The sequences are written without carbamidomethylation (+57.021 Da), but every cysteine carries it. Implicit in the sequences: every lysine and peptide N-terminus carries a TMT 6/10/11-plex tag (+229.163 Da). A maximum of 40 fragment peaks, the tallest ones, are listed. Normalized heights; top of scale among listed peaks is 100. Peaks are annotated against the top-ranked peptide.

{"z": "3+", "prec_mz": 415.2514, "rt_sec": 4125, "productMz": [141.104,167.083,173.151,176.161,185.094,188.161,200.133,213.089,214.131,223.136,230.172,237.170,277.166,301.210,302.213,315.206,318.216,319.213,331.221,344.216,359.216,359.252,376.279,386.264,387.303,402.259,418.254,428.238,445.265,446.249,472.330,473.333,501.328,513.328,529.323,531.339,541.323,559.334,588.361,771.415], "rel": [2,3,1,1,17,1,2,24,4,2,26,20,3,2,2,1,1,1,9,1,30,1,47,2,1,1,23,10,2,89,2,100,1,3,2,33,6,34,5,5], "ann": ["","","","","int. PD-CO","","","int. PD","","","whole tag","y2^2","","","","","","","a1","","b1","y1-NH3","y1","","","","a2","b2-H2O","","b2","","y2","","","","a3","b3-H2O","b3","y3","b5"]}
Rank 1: ESIPDPK 99%
Mods: only the fixed ones
Molecular formula: C50[13C]8H96N10[15N]2O17
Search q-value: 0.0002
Source protein: Propeptide PepSY amd peptidase M4 (Dhaf_1316, B8G254)
Residues: 215-221
Species: Desulfitobacterium hafniense
Neutral mass: 1242.732 Da

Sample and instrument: The sample derives from Desulfitobacterium hafniense DCB-2. Experimental condition: strain: DCB-2; material: cells; extract: OFF-Gel peptide fraction; fraction: 01. Protein digestion was performed with trypsin. Mass spectrometer Orbitrap Fusion Lumos, fragmentation HCD.